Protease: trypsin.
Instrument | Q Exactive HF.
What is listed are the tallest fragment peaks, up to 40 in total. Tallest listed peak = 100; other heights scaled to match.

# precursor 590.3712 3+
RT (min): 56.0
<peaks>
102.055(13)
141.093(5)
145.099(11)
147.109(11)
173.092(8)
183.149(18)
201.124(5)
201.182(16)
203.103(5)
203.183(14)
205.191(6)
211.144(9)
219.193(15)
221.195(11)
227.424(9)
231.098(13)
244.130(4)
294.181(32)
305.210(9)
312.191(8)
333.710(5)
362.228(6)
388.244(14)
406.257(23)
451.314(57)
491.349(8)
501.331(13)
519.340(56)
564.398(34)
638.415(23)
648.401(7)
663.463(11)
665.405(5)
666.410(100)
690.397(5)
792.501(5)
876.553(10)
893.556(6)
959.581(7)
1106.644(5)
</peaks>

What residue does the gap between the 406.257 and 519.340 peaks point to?
The gap equals 113.083 and corresponds to leucine or isoleucine (L/I), which has a residue mass of 113.084.

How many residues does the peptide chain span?
10 residues long.

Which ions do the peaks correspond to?
451.314 is y1, 564.398 is y2, 663.463 is y3, 792.501 is y4, 893.556 is y5, 406.257 is b1, 519.340 is b2, 666.410 is b3, 876.553 is b5, 1106.644 is b7, 388.244 is y4-NH3^2, 501.331 is b2-H2O, 648.401 is b3-H2O, 959.581 is b6-H2O, 491.349 is a2, 638.415 is a3, 183.149 is internal PL-CO, 203.103 is internal TE-CO, 211.144 is internal PL, 231.098 is internal TE, 294.181 is internal PLT-H2O, 312.191 is internal PLT, 102.055 is immonium E, 305.210 is tag ion

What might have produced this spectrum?
[iTRAQ8plex]-TLFPLTEVIK[iTRAQ8plex] (prob. 0.99)

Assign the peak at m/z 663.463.
The signal at m/z 663.463 corresponds to y3, namely the last 3 residues (VIK), charge 1+.

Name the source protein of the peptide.
Ku domain-containing protein (A0A8C2P987), residues 576 to 585; it is shared, with other genes numbering 8.

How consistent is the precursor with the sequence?
Using the theoretical m/z of 590.3726, one obtains an error of -2.4 ppm.

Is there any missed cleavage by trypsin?
No, none.